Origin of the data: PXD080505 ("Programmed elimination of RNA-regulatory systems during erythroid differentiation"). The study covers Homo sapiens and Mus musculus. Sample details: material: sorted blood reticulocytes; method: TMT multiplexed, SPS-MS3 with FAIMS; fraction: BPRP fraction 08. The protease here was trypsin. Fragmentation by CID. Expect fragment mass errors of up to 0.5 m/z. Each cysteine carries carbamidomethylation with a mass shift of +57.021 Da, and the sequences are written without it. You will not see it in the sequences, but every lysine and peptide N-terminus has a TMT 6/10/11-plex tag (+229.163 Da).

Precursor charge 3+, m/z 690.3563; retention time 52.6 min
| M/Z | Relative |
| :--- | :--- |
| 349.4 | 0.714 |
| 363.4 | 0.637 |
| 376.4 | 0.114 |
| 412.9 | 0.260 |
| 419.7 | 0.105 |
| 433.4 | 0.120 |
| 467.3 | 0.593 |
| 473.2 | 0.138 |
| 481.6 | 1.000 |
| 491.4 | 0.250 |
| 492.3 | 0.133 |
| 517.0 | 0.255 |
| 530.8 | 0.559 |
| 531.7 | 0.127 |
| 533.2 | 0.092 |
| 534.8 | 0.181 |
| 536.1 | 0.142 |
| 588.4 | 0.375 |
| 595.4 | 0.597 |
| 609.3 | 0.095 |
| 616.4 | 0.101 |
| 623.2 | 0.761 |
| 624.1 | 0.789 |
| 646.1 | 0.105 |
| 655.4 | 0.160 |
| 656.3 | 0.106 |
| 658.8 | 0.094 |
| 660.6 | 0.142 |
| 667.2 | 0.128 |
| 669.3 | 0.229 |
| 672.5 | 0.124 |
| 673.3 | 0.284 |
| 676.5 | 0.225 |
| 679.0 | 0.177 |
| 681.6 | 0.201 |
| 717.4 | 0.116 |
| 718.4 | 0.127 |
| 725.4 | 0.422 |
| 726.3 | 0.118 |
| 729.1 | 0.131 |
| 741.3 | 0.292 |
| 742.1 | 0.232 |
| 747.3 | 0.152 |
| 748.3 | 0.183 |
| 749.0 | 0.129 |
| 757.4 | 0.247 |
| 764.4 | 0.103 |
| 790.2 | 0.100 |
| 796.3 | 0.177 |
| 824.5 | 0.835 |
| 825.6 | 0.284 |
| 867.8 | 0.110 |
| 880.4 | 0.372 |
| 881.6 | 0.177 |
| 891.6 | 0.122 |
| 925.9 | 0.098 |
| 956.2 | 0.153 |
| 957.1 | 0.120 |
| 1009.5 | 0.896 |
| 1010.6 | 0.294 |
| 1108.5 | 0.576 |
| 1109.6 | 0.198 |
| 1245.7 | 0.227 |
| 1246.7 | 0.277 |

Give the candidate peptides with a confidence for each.
FNPHVHVEYEWNLR
Confidence: firm, 99%

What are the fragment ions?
{"717.4": "y5", "880.4": "y6", "1009.5": "y7", "1108.5": "y8", "1245.7": "y9", "623.2": "y9(2+)", "673.3": "y10(2+)", "790.2": "y12(2+)", "491.4": "b2", "725.4": "b4", "363.4": "b4(2+)", "824.5": "b5", "412.9": "b5(2+)", "481.6": "b6(2+)", "530.8": "b7(2+)", "595.4": "b8(2+)", "891.6": "b12(2+)", "349.4": "a1", "588.4": "y4 or b3", "741.3": "y11(2+) or b10(2+)", "726.3": "b4 isotope", "825.6": "b5 isotope", "881.6": "y6 isotope", "1010.6": "y7 isotope", "1109.6": "y8 isotope"}

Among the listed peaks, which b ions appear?
b2, b4, b5, b6, b7, b8 and b12.

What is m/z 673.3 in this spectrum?
The ion at m/z 673.3 is y10(2+), corresponding to the last 10 residues (VHVEYEWNLR), charge 2+.

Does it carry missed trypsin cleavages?
No.

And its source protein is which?
Arf-GAP with SH3 domain, ANK repeat and PH domain-containing protein 1 (ASAP1, Q9ULH1, Homo sapiens), residues 697 to 710; the same sequence is also encoded elsewhere (other genes: 1).